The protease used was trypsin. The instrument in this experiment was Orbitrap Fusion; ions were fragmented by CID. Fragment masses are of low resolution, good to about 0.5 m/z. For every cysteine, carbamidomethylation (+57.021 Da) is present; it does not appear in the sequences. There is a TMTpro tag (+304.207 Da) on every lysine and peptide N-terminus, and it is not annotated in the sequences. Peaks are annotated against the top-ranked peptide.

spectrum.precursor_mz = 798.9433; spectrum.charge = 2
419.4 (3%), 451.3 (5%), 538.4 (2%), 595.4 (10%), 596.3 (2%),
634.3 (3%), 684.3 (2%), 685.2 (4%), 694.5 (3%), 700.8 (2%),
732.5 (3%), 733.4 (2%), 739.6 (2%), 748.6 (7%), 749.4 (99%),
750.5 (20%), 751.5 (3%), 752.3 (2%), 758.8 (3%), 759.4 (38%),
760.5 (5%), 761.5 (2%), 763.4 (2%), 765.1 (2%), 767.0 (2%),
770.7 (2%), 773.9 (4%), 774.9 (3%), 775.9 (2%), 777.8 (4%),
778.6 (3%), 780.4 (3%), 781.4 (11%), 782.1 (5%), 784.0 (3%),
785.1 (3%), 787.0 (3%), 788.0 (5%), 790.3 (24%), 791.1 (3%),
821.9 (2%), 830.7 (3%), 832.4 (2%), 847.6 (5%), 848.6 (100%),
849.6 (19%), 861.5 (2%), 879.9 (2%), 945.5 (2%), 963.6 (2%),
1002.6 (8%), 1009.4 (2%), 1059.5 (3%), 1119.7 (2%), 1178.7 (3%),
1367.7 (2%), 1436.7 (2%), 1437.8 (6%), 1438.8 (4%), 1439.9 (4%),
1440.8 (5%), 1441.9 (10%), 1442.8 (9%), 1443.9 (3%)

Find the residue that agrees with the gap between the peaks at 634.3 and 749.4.
A residue mass of 115.0, that of aspartate (D), matches the observed gap of 115.1.

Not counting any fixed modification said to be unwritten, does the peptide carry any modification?
Nope.

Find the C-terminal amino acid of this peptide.
Lysine, K.

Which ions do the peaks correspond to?
- 451.3: y1+
- 538.4: y2+
- 595.4: y3+
- 694.5: y4+
- 848.6: y6+
- 1178.7: y9+
- 419.4: b1+
- 634.3: b3+
- 749.4: b4+
- 1002.6: b7+
- 1059.5: b8+
- 732.5: b4-NH3+
- 790.3: prec-H2O++
- 596.3: y3+ isotope
- 750.5: b4+ isotope
- 849.6: y6+ isotope

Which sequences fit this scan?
{"NTNDPGVGSK": "99%"}

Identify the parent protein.
Transcriptional regulator Kaiso (ZBTB33, Q86T24), residues 398 to 407.